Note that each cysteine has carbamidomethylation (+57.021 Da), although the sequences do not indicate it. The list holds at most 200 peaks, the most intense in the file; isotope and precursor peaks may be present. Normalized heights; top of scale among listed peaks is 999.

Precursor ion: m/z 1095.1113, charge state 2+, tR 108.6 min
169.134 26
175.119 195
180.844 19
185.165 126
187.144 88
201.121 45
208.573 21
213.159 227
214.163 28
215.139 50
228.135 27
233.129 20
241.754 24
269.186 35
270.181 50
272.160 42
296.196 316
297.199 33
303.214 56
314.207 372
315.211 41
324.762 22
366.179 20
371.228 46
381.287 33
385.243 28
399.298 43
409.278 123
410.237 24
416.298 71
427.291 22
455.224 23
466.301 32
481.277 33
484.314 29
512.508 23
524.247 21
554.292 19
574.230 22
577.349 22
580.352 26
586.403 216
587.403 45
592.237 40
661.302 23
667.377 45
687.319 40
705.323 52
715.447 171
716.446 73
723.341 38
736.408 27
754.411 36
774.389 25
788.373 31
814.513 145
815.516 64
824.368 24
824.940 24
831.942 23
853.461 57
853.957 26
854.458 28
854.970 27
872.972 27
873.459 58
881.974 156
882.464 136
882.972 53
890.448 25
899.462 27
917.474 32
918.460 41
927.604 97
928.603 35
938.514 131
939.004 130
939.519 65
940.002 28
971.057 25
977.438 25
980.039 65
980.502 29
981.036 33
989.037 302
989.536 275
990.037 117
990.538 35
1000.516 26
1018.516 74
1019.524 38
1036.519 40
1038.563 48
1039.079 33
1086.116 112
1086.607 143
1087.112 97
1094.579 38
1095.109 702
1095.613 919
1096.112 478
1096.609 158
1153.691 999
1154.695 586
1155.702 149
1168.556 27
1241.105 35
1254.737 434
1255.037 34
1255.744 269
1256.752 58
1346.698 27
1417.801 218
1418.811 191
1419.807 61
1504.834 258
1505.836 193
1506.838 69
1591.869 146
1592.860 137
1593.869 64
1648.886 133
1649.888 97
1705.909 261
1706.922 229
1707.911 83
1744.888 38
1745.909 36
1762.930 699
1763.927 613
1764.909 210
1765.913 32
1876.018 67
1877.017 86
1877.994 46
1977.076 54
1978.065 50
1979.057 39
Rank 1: IVTIGGGSSYTPELVEGLIKR
Probability: 99%
Modified residues: none
Elemental formula: C98H165N25O31
Calculated monoisotopic mass: 2188.2103 Da
Intensity explained: 85%
Species: Bacillus atrophaeus
Annotated peaks:
m/z 175.119: y1+
m/z 303.214: y2+
m/z 416.298: y3+
m/z 586.403: y5+
m/z 715.447: y6+
m/z 814.513: y7+
m/z 927.604: y8+
m/z 1153.691: y10+
m/z 577.349: y10++
m/z 1254.737: y11+
m/z 1417.801: y12+
m/z 1504.834: y13+
m/z 1591.869: y14+
m/z 1648.886: y15+
m/z 824.940: y15++
m/z 1705.909: y16+
m/z 853.461: y16++
m/z 1762.930: y17+
m/z 881.974: y17++
m/z 1876.018: y18+
m/z 938.514: y18++
m/z 1977.076: y19+
m/z 989.037: y19++
m/z 1038.563: y20++
m/z 213.159: b2+
m/z 314.207: b3+
m/z 427.291: b4+
m/z 484.314: b5+
m/z 1036.519: b11+
m/z 872.972: y17-H2O++
m/z 873.459: y17-NH3++
m/z 980.039: y19-H2O++
m/z 296.196: b3-H2O+
m/z 409.278: b4-H2O+
m/z 466.301: b5-H2O+
m/z 580.352: b7-H2O+
m/z 667.377: b8-H2O+
m/z 754.411: b9-H2O+
m/z 917.474: b10-H2O+
m/z 1018.516: b11-H2O+
m/z 185.165: a2+
m/z 399.298: a4+
m/z 1086.116: parent-H2O++
m/z 1095.109: parent++
m/z 187.144: int. TI-CO
m/z 201.121: int. VT
m/z 215.139: int. TI
m/z 228.135: int. IGG
m/z 272.160: int. TIG
m/z 371.228: int. VTIG
m/z 214.163: b2+ 13C
m/z 297.199: b3-H2O+ 13C
m/z 315.211: b3+ 13C
m/z 587.403: y5+ 13C
m/z 716.446: y6+ 13C
m/z 815.516: y7+ 13C
m/z 853.957: y16++ 13C
m/z 854.458: y16++ 13C2
m/z 928.603: y8+ 13C
m/z 989.536: y19++ 13C
m/z 990.037: y19++ 13C2
m/z 990.538: y19++ 13C3
m/z 1019.524: b11-H2O+ 13C
m/z 1095.613: parent++ 13C
m/z 1096.112: parent++ 13C2
m/z 1096.609: parent++ 13C3
m/z 1154.695: y10+ 13C
m/z 1155.702: y10+ 13C2
m/z 1255.744: y11+ 13C
m/z 1256.752: y11+ 13C2
m/z 1418.811: y12+ 13C
m/z 1419.807: y12+ 13C2
m/z 1505.836: y13+ 13C
m/z 1506.838: y13+ 13C2
m/z 1592.860: y14+ 13C
m/z 1593.869: y14+ 13C2
m/z 1649.888: y15+ 13C
m/z 1706.922: y16+ 13C
m/z 1763.927: y17+ 13C
m/z 1877.017: y18+ 13C
m/z 1978.065: y19+ 13C
m/z 1979.057: y19+ 13C2

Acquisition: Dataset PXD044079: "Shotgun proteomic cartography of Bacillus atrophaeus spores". Species: Bacillus atrophaeus ATCC 9372. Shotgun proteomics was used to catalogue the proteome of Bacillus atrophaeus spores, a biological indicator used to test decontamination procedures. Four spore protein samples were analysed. Experimental condition: strain: ATCC 9372; material: spores; extract: SDS-PAGE single band, trypsin digest. Digestion: trypsin. Instrument: Q Exactive HF.